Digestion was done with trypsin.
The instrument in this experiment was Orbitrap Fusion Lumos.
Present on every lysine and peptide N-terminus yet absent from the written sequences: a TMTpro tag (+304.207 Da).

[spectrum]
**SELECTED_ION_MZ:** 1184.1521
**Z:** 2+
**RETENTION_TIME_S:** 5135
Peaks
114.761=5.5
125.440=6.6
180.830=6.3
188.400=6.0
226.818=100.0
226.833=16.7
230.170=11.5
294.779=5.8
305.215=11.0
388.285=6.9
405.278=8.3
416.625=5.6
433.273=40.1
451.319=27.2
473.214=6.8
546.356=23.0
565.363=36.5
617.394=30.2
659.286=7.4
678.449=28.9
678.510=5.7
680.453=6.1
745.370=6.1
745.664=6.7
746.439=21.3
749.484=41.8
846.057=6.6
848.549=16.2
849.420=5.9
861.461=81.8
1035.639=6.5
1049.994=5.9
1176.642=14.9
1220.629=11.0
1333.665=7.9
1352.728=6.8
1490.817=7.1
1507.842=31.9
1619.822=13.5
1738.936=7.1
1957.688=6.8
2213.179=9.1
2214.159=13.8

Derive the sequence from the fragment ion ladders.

Precursor m/z 1184.1521, charge 2+, neutral mass 2366.290 Da.

The y series is read from the C-terminus and starts from water plus a proton (19.018):
y1 451.319: +432.301 = K(+304.21)
y2 565.363: +114.044 = N
y3 678.449: +113.086 = L/I
y4 749.484: +71.035 = A
y5 848.549: +99.065 = V
From the final y ion to the full peptide (MH+): 1518.75 = a stretch that the mass alone does not identify

b series, N-terminal residue first, counted from a proton (1.007):
b1 433.273: +432.266 = Q with the terminal +304.21
b2 546.356: +113.083 = L/I
b3 617.394: +71.038 = A
b4 746.439: +129.045 = E
b5 861.461: +115.022 = D
b? 1333.665: +472.204 = a stretch that the mass alone does not identify

Joining the ladders at b 1333.665 and y 848.549: 186.09 = W

The steps fix QLAED<472.204>WVALNK, where a mass stands for residues that they leave open. Read L as L or I.

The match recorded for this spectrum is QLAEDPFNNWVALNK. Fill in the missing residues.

PFNN weighs 472.207, for the gap of 472.204.
Its calculated mass is 2366.288 Da, and the precursor gives 2366.290.

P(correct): 99%
Peak assignments: 451.319 -> y1 +K; 565.363 -> y2 +N; 678.449 -> y3 +L; 749.484 -> y4 +A; 848.549 -> y5 +V; 433.273 -> b1 +Q; 546.356 -> b2 +L; 617.394 -> b3 +A; 746.439 -> b4 +E; 861.461 -> b5 +D; 1333.665 -> b9; 405.278 -> a1; 473.214 -> int(PFNN); 305.215 -> tag ion